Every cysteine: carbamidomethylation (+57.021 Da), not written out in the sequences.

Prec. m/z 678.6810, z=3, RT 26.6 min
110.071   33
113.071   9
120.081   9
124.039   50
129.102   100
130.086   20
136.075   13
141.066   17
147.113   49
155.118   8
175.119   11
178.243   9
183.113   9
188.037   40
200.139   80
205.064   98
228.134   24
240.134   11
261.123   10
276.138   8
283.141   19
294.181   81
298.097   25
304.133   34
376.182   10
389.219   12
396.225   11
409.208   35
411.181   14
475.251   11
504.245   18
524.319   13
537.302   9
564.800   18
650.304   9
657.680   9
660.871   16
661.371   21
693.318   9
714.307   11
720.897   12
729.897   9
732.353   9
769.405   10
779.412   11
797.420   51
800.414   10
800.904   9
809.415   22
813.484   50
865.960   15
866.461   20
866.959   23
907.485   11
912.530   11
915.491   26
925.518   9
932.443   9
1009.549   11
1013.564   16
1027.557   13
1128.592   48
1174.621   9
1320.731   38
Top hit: GM[+15.9949]VLCHPGQIKPYKN[+0.9840]FK (confidence 99%)
PTMs: oxidation on M2 and deamidation on N15
Formula: C92H144N24O24S2
Explained intensity: 64%
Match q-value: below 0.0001
Source protein: Elongation factor Tu (tuf, A0A2G9IHV0)
Position in protein: 291-307
Protein's organism: Prevotella intermedia
Measured neutral mass: 2033.021 Da
Peak annotations: 110.071 -> immonium H, 120.081 -> immonium F, 129.102 -> y1-H2O, 130.086 -> y1-NH3, 136.075 -> immonium Y, 141.066 -> b2-CH4SO, 147.113 -> y1, 205.064 -> b2, 240.134 -> b3-CH4SO, 261.123 -> int. PY, 276.138 -> a3, 283.141 -> int. PGQ, 294.181 -> y2, 298.097 -> int. CH, 304.133 -> b3, 389.219 -> int. KPY, 396.225 -> int. PGQI, 409.208 -> y3, 411.181 -> int. LCH, 504.245 -> int. PYKN[+0.9840], 524.319 -> int. PGQIK, 537.302 -> y4, 650.304 -> b6-CH4SO, 660.871 -> y11^2, 661.371 -> y11^2+i, 714.307 -> b6, 797.420 -> y6, 800.904 -> y13-NH3^2, 809.415 -> y13^2, 865.960 -> y14^2, 866.461 -> y14^2+i, 866.959 -> y14^2+2i, 915.491 -> y15^2, 925.518 -> y7, 932.443 -> b9-CH4SO, 1320.731 -> y11

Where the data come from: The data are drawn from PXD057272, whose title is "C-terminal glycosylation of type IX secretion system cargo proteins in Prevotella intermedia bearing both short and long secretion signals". Biological source: Prevotella intermedia ATCC 25611 = DSM 20706. Conditions of this sample: strain: ATCC 25611; medium: brain-heart infusion and tryptic soy broth with hemin, vitamin K and cysteine; time: 24 h growth. The enzyme used for digestion was trypsin. Data acquired on Orbitrap Fusion Lumos.